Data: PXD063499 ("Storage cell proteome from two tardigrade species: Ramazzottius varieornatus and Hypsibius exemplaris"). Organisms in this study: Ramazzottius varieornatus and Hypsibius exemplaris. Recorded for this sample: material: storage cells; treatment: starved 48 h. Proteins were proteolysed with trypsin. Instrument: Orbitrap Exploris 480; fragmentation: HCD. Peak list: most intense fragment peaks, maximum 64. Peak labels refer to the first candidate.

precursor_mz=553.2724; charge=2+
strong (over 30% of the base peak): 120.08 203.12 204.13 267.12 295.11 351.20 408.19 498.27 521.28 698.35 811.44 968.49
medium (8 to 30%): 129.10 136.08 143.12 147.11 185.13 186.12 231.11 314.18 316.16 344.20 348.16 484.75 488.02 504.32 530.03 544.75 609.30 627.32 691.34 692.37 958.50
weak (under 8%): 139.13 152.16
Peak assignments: 147.11 -> y1 | 204.13 -> y2 | 351.20 -> y3 | 498.27 -> y4 | 627.32 -> y5 | 698.35 -> y6 | 811.44 -> y7 | 958.50 -> y8 | 295.11 -> b2 | 408.19 -> b3 | 129.10 -> y1-H2O | 186.12 -> y2-H2O | 609.30 -> y5-H2O | 231.11 -> b2-CH4SO | 344.20 -> b3-CH4SO | 691.34 -> b6-CH4SO | 267.12 -> a2 | 521.28 -> precursor-CH4SO++ | 544.75 -> precursor-NH3++ | 185.13 -> internal LA | 348.16 -> internal AEF | 120.08 -> imm. F
Candidates:
  M(+15.99)FLAEFFGK | confident
Modifications: oxidation on M1; Calculated mass: 1104.5314 Da; Share of listed intensity explained: 78%; Cleavages seen: 8 of 8; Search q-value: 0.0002; Taxon: Ramazzottius varieornatus; Residues whose order the peaks leave open: none